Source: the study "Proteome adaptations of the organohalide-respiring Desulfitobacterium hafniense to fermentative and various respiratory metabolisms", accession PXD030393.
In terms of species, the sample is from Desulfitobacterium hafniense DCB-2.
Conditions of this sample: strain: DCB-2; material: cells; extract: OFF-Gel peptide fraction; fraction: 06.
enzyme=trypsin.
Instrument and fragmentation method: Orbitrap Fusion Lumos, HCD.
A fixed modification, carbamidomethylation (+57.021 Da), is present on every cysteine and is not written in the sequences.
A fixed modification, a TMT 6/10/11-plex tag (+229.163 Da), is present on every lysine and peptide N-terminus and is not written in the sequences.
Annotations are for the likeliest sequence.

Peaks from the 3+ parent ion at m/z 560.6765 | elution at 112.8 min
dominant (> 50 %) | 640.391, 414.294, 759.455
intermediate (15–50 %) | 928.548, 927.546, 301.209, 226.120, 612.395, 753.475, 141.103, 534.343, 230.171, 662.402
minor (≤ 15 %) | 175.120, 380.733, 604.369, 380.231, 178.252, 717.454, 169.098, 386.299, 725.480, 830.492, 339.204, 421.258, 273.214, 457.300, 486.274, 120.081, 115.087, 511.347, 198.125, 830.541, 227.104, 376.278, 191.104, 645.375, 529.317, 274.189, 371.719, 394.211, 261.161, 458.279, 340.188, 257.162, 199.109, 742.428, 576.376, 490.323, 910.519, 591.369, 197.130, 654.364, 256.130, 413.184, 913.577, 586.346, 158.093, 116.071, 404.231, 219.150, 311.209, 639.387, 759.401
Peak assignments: 175.120 -> y1, 274.189 -> y2, 421.258 -> y3, 534.343 -> y4, 662.402 -> y5, 759.455 -> y6, 380.231 -> y6^2+, 830.492 -> y7, 927.546 -> y8, 301.209 -> b1, 414.294 -> b2, 511.347 -> b3, 640.391 -> b4, 753.475 -> b5, 158.093 -> y1-NH3, 257.162 -> y2-NH3, 404.231 -> y3-NH3, 645.375 -> y5-NH3, 742.428 -> y6-NH3, 371.719 -> y6-NH3^2+, 910.519 -> y8-NH3, 273.214 -> a1, 386.299 -> a2, 612.395 -> a4, 725.480 -> a5, 141.103 -> int. PA-CO, 169.098 -> int. PA, 198.125 -> int. PQ-CO, 199.109 -> int. PE-CO, 226.120 -> int. PQ, 227.104 -> int. PE, 261.161 -> int. IF, 339.204 -> int. PQI, 340.188 -> int. LPE, 394.211 -> int. PAPQ, 486.274 -> int. PQIF, 654.364 -> int. PAPQIF, 120.081 -> immonium F, 230.171 -> intact tag, 928.548 -> y8 M+1
Leading candidate: ALPEIPAPQIFVR 99%
Modifications: only the fixed ones | Calculated mass: 1678.9973 Da | Precursor mass error: +6.2 ppm | Cleavages seen: 12 of 12 | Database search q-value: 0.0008 | Precursor neutral mass: 1679.008 Da | Order taken from the database: none